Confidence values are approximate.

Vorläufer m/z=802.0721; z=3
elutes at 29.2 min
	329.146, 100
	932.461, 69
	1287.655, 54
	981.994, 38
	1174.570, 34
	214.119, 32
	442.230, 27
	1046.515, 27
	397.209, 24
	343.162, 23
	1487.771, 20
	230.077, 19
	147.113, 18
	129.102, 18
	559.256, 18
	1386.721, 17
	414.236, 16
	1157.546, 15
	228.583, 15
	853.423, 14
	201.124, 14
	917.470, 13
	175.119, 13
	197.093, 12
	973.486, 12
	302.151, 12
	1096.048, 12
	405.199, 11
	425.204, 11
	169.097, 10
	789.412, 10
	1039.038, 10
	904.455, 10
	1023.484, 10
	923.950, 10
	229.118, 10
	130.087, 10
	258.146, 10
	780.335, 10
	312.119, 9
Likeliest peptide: VNDLVGTSMTVLQEQQQKEEK
Conf.: confident
Modified residues: none | Theoretical neutral mass: 2403.1952 Da | Cleavages seen: 14 of 20 | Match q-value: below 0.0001 | From protein: Centrosomal protein of 63 kDa (CEP63, Q96MT8) | Taxon: Homo sapiens | Stretches of unproven order: V1-N2, G6-T7, S8-M9, Q16-K18
Ion assignments: y1-H2O at 129.102 | y1-NH3 at 130.087 | y1 at 147.113 | b2-NH3 at 197.093 | TV internal at 201.124 | b2 at 214.119 | DL internal at 229.118 | ND internal at 230.077 | y2-H2O at 258.146 | b3-NH3 at 312.119 | b3 at 329.146 | NDL internal at 343.162 | y3 at 405.199 | a4 at 414.236 | b4-NH3 at 425.204 | b4 at 442.230 | y6 at 789.412 | y14 2+ at 853.423 | y7 at 917.470 | y16-NH3 2+ at 923.950 | y16 2+ at 932.461 | y17-NH3 2+ at 973.486 | y17 2+ at 981.994 | y8 at 1046.515 | y19 2+ at 1096.048 | y9-NH3 at 1157.546 | y9 at 1174.570 | y10 at 1287.655 | y11 at 1386.721 | y12 at 1487.771

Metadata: Material from Homo sapiens was analysed. Sample conditions: material: stress granule immunoprecipitate; genotype: FUS wild type; treatment: anti-GFP pull-down (GFP-G3BP1); stress: sodium arsenite 0.5 mM. Cleaved with trypsin. Measured on Orbitrap Exploris 480 (HCD).